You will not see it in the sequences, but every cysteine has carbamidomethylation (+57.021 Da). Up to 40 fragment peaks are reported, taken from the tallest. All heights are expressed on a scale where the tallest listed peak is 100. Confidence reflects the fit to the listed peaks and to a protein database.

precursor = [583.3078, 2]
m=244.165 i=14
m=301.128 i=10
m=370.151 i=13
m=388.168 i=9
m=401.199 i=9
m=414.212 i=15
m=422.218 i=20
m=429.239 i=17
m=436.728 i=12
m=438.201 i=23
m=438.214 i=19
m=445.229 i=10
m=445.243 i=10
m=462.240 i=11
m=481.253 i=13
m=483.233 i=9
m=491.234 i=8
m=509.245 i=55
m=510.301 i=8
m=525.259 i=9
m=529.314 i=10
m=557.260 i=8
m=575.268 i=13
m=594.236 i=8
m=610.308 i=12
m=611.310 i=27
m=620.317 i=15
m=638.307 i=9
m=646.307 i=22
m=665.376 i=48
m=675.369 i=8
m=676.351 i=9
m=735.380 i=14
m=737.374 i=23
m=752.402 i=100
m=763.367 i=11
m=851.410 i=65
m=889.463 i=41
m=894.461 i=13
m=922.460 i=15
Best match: IYHSHVNAPK 99%
Modifications: none | Theoretical neutral mass: 1164.6040 Da | Precursor mass error: -2.5 ppm | Explained intensity: 56% | Cleavages seen: 7 of 9 | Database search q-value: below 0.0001 | Measured neutral mass: 1164.601 Da
Ions assigned: y2 244.165, int(YH) 301.128, b3 414.212, y4 429.239, y8-NH3++ 436.728, y8++ 445.229, b4-H2O 483.233, a5 610.308, b5 638.307, y6 665.376, y7-NH3 735.380, b6 737.374, y7 752.402, b7 851.410, y8 889.463, a8 894.461, b8 922.460

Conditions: Proteolytic enzyme: trypsin. Source instrument: timsTOF Pro.